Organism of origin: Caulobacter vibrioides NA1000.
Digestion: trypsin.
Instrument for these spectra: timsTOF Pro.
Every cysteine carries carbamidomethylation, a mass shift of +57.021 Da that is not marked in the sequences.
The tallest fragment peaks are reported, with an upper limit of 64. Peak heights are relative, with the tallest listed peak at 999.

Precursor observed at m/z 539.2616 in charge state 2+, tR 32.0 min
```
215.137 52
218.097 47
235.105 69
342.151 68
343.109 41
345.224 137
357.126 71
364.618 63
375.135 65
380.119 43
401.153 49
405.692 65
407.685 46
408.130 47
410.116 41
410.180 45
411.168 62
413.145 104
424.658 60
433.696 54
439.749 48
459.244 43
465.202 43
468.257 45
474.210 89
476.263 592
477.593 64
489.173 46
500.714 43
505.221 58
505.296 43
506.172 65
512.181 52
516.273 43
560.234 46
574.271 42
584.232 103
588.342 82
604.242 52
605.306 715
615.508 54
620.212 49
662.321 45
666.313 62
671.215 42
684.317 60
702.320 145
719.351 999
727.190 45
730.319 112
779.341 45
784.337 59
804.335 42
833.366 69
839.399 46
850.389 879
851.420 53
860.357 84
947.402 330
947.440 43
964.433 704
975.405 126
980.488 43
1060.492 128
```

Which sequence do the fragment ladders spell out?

Precursor at m/z 539.2616 and 2+, hence neutral mass 1076.509 Da.

Start at 19.018 (water plus a proton) and follow the y series from the C-terminus:
y ion 345.224: +326.206 = a gap, left open
y ion 476.263: +131.039 = M
y ion 605.306: +129.043 = E
y ion 719.351: +114.045 = N
y ion 850.389: +131.038 = M
y ion 964.433: +114.044 = N
MH+ - last y ion: 113.08 = L/I

What the steps support is LNMNEM[gap 326.206]; they leave the rest open. Mass does not tell L from I, so L stands for either.

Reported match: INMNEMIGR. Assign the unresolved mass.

IGR accounts for the 326.206 gap (calc. 326.207).
Total: 1076.511 Da calculated, 1076.509 Da from the precursor.

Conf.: 0.99
Interpreted peaks: 345.224 -> y3 +IGR; 476.263 -> y4 +M; 605.306 -> y5 +E; 719.351 -> y6 +N; 850.389 -> y7 +M; 964.433 -> y8 +N; 702.320 -> y6-NH3; 833.366 -> y7-NH3; 947.402 -> y8-NH3; 474.210 -> y8-NH3++; 342.151 -> b3-NH3; 375.135 -> internal MNE; 489.173 -> internal NMNE; 506.172 -> internal MNEM